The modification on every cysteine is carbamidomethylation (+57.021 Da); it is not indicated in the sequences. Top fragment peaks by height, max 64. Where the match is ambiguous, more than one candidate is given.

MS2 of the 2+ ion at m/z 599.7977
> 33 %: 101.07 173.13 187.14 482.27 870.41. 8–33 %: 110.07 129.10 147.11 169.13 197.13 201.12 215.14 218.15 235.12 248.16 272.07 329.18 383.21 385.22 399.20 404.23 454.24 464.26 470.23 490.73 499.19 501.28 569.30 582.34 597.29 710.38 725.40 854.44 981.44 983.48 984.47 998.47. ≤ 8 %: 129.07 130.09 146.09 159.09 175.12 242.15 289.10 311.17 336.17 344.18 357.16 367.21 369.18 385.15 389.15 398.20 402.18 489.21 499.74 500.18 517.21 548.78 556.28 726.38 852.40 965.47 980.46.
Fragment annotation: 147.11 y1+, 248.16 y2+, 385.22 y3+, 482.27 y4+, 597.29 y5+, 710.38 y6+, 870.41 y7+, 998.47 y8+, 499.74 y8++, 556.28 y9++, 201.12 b2+, 329.18 b3+, 489.21 b4+, 129.10 y1-H2O+, 130.09 y1-NH3+, 367.21 y3-H2O+, 464.26 y4-H2O+, 852.40 y7-H2O+, 980.46 y8-H2O+, 981.44 y8-NH3+, 490.73 y8-H2O++, 311.17 b3-H2O+, 173.13 a2+, 235.12 internal-PH, 242.15 internal-LQ, 289.10 internal-QC, 336.17 internal-PHT, 389.15 internal-CID, 402.18 internal-LQC, 517.21 internal-QCID, 101.07 immonium Q, 110.07 immonium H
Plausible peptides:
1. SLQCIDPHTK, near certain, 99%
Elemental formula: C50H83N15O17S
Calculated mass: 1197.5812 Da
Explained intensity: 60%
Cleavages seen: 9 of 9
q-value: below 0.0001
From protein: Eukaryotic translation initiation factor 3 subunit C (AXG93_1247s1120, A0A176WN22)
Organism: Marchantia polymorpha
Neutral mass: 1197.581 Da
Order not fixed by the main ion series: none

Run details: The sample comes from Marchantia polymorpha. The sample: run type: fraction series; material: thallus with rhizoids; pooled conditions: Tak-1, Tak-2, Mpfer-1, Mpmri-1; extract: strong cation exchange fractionation; fraction: SCX fraction 8. Protease used: trypsin. MS instrument: Q Exactive Plus | fragmentation: HCD.